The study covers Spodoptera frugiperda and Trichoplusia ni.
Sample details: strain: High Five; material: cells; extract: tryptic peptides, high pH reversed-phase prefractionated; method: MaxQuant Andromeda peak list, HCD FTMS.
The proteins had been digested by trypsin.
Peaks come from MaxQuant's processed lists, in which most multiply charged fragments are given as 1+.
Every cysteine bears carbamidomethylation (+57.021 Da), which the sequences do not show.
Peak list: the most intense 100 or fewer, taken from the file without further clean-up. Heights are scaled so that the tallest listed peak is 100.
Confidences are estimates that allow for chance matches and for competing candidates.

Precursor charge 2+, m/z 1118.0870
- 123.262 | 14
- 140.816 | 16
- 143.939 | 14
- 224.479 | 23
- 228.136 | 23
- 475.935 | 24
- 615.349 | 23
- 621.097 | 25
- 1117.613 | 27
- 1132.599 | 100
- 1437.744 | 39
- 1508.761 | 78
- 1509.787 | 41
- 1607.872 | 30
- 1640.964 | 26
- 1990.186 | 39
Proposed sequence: EINIASVATGFPSGLYPLETR (high, 90%)
Molecular formula: C101H159N25O32 | Error: +0.5 ppm | Bond coverage: 5 of 20 | Protein: deoxyribose-phosphate aldolase (LOC113494999, A0A7E5VM16) | Organism: Trichoplusia ni | Order not shown by the fragments: E1-S6, T9-F11, P12-Y16, P17-R21
Annotated peaks: 615.349: y5; 1132.599: y10; 1437.744: y13 +TGF; 1508.761: y14 +A; 1607.872: y15 +V; 228.136: int IN